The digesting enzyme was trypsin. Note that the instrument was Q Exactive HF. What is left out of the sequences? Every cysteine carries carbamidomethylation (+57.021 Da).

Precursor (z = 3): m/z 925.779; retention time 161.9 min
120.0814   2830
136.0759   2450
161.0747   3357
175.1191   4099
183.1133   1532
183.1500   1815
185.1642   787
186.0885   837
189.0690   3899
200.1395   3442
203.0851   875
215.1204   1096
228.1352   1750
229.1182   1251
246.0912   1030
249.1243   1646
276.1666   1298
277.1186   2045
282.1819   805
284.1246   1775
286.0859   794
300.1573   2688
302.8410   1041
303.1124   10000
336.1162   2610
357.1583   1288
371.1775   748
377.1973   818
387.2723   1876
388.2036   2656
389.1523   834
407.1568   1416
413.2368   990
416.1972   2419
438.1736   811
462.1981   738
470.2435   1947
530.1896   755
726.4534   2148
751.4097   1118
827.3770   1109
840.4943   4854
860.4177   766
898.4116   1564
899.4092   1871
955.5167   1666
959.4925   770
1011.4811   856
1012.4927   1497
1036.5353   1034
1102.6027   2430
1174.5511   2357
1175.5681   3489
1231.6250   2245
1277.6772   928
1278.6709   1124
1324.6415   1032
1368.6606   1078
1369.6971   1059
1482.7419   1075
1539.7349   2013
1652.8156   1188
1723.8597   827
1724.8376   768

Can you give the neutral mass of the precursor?
2774.315 Da. Working: subtract the proton mass 1.00728 from the m/z, then multiply by 3.

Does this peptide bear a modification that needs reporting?
No, there is none to report.

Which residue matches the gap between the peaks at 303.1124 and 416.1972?
For a gap of 113.0848, the match is leucine or isoleucine (L/I), with residue mass 113.0841.

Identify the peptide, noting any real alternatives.
1. GMNLVGYDAMALGNHEFDNPLEVLR [high]

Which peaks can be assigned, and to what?
mz,ion
120.08,imm. F
136.08,imm. Y
161.07,a(2)
175.12,y(1)
189.07,b(2)
200.14,internal NL-CO
203.09,internal AM
228.14,internal NL
229.12,internal EV
246.09,internal MN
286.09,b(3)-NH3
303.11,b(3)
387.27,y(3)
388.20,a(4)
389.15,internal DAMA
407.16,internal GYDA
416.20,b(4)
438.17,internal GNHE
726.45,y(6)
840.49,y(7)
955.52,y(8)
1012.49,y(18)-NH3(2+)
1102.60,y(9)
1231.63,y(10)
1482.74,y(12)
1539.73,y(13)
1652.82,y(14)
1723.86,y(15)
Further peaks fit a co-eluting peptide: FEANNVYLAAMYGETR (2+), giving y(2) 276.17, b(2) 277.12, b(4) 462.20, y(7) 827.38, y(8) 898.41, y(10) 1174.55